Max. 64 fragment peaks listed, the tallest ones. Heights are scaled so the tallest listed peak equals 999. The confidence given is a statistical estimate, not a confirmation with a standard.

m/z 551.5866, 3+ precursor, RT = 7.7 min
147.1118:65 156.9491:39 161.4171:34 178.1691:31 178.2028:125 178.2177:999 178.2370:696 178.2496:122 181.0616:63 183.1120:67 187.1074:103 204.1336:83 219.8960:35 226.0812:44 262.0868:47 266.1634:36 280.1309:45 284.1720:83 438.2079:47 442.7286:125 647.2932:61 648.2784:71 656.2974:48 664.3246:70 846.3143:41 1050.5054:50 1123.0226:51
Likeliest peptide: QNVNM(ox)GSEINHEHK
Estimated confidence: highly likely
Molecular formula: C66H105N23O25S
Cleavages seen: 5 of 13
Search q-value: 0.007
Measured neutral mass: 1651.738 Da
Stretches of unproven order: Q1-V3, N4-M5, G6-I9, N10-E12
Interpreted peaks:
- 147.1118: y(1)
- 226.0812: b(2)-NH3
- 266.1634: y(2)-H2O
- 284.1720: y(2)
- 438.2079: b(4)-H2O
- 647.2932: y(5)-NH3
- 656.2974: y(11)^2
- 664.3246: y(5)
- 1050.5054: y(9)

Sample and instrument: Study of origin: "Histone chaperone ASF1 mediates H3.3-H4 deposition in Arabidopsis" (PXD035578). The sample is from Arabidopsis thaliana. Experimental condition: strain: Col-0; method: IP-MS, 140 min gradient, Orbitrap. The protein sample was treated with trypsin for digestion. Peptides were fragmented with HCD.